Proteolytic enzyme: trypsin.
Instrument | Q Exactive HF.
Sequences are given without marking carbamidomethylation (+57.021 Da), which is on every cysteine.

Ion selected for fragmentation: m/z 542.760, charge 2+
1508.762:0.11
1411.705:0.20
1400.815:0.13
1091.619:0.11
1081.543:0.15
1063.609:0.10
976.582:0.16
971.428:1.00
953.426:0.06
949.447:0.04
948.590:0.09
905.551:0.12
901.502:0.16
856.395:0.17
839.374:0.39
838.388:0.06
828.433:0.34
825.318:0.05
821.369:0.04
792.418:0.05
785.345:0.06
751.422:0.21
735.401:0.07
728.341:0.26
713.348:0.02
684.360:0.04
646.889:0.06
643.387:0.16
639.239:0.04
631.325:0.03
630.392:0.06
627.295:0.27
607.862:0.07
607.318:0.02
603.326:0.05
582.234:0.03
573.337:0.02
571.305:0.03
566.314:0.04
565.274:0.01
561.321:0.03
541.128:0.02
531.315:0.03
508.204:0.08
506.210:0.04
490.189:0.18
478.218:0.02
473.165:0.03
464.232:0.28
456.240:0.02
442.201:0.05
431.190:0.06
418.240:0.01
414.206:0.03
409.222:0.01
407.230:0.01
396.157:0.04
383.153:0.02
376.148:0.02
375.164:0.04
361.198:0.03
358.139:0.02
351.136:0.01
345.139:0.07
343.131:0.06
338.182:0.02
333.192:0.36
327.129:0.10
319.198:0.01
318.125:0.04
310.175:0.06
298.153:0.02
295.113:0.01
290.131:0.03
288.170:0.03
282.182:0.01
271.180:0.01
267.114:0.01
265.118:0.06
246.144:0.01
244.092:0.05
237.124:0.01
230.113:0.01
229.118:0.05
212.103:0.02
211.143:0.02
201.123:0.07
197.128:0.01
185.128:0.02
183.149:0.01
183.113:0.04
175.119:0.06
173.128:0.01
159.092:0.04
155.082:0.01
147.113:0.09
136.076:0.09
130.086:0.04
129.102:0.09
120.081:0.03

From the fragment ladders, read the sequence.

Neutral precursor mass: 1083.505 Da, from m/z 542.760 at charge 2+.

y series, C-terminal residue first, counted from water plus a proton (19.018):
y1 147.113: +128.095 = K
y2 333.192: +186.079 = W
y3 464.232: +131.040 = M
y4 627.295: +163.063 = Y
y5 728.341: +101.046 = T
y6 856.395: +128.054 = Q
y7 971.428: +115.033 = D
From the end of the y ladder to the whole peptide (MH+): 113.08 = L/I

Peptide: IDQTYMWK | calculated mass: 1083.506 Da. The mass differences alone cannot distinguish L from I.

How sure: very high, 99%
Assigned peaks: 147.113 -> y1; 333.192 -> y2; 464.232 -> y3; 627.295 -> y4; 728.341 -> y5; 856.395 -> y6; 971.428 -> y7; 229.118 -> b2; 129.102 -> y1-H2O; 130.086 -> y1-NH3; 838.388 -> y6-H2O; 839.374 -> y6-NH3; 953.426 -> y7-H2O; 201.123 -> a2; 212.103 -> internal-QT-H2O; 230.113 -> internal-QT; 237.124 -> internal-TY-CO; 244.092 -> internal-DQ; 265.118 -> internal-TY; 267.114 -> internal-YM-CO; 290.131 -> internal-MW-CO; 295.113 -> internal-YM; 318.125 -> internal-MW; 327.129 -> internal-DQT-H2O; 345.139 -> internal-DQT; 396.157 -> internal-TYM; 508.204 -> internal-DQTY; 582.234 -> internal-TYMW; 136.076 -> imm. Y; 159.092 -> imm. W